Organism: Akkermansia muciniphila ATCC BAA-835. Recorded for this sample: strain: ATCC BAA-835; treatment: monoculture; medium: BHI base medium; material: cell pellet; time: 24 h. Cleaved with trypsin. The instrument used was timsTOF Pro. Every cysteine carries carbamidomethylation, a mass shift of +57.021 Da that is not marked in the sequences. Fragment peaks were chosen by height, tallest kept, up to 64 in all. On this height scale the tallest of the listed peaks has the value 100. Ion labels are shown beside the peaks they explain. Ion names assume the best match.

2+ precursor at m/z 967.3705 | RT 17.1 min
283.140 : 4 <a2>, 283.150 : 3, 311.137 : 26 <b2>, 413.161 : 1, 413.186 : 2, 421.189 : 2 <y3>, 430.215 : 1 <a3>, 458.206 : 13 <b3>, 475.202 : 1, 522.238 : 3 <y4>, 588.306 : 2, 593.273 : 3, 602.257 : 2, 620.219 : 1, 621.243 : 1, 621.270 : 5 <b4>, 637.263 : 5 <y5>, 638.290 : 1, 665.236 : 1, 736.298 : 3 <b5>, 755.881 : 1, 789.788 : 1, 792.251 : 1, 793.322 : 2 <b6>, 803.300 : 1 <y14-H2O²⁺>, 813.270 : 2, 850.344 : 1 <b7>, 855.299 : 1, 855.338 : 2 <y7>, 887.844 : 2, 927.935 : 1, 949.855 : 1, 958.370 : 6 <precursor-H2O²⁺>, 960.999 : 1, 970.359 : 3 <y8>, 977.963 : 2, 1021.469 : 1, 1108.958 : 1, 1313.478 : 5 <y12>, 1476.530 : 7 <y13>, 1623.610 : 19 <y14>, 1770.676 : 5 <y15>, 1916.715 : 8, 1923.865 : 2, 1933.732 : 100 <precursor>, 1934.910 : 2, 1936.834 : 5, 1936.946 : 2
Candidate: YFFYN(deam)GGNDSMDTCNK
Certainty: 99%
Calculated mass: 1932.7295 Da | Matched intensity: 80% | Bond coverage: 12 of 15 | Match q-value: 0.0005 | Protein match: Pyrophosphate--fructose 6-phosphate 1-phosphotransferase (pfp, B2UM45) | Protein's organism: Akkermansia muciniphila | Measured neutral mass: 1932.726 Da | Order not fixed by the main ion series: S10-M11, C14-K16